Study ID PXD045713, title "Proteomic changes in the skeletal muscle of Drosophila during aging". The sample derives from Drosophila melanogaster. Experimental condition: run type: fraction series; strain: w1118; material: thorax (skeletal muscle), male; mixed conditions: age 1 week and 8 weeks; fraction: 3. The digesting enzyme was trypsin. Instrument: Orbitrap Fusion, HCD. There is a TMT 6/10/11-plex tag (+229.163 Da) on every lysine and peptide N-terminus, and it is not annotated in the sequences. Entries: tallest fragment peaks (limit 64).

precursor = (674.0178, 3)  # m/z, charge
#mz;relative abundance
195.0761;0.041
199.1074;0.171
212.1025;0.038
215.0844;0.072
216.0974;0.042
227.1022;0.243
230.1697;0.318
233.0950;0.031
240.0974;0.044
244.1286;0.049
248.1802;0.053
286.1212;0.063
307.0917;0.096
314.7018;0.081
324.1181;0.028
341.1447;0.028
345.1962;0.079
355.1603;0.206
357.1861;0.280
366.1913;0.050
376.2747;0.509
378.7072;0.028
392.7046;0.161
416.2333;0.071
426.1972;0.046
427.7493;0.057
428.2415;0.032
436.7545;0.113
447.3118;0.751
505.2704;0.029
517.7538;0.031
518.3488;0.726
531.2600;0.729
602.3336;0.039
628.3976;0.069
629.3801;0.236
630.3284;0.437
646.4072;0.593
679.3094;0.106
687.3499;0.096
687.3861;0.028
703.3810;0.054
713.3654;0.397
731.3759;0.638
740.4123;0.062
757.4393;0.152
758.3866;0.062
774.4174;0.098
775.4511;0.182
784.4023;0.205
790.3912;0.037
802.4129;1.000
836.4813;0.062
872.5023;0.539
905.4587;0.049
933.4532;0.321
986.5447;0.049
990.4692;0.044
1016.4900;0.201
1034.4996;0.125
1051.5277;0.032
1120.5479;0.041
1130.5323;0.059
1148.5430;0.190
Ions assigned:
376.2747: y1+
447.3118: y2+
518.3488: y3+
646.4072: y4+
775.4511: y5+
872.5023: y6+
436.7545: y6++
986.5447: y7+
345.1962: b1+
416.2333: b2+
531.2600: b3+
630.3284: b4+
731.3759: b5+
802.4129: b6+
933.4532: b7+
1034.4996: b8+
1148.5430: b9+
628.3976: y4-H2O+
629.3801: y4-NH3+
757.4393: y5-H2O+
427.7493: y6-H2O++
428.2415: y6-NH3++
687.3499: y11-NH3++
713.3654: b5-H2O+
784.4023: b6-H2O+
1016.4900: b8-H2O+
1130.5323: b9-H2O+
602.3336: a4+
703.3810: a5+
774.4174: a6+
905.4587: a7+
1120.5479: a9+
199.1074: internal PE-CO
212.1025: internal NP
215.0844: internal MT-H2O
216.0974: internal TN
227.1022: internal PE
233.0950: internal MT
341.1447: internal NPE
355.1603: internal PEQ
426.1972: internal PEQA
230.1697: whole tag
Possible peptides:
- DADVTAMTNPEQAAK 0.99
Mods: only the fixed ones; Chemical formula: C79[13C]8H144N20[15N]2O30S; Precursor mass error: -1.6 ppm; Intensity explained: 87%; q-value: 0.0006; Protein match: Muscle-specific protein 300 kDa (Msp300, M9MRD1); Protein's organism: Drosophila melanogaster; Precursor neutral mass: 2019.032 Da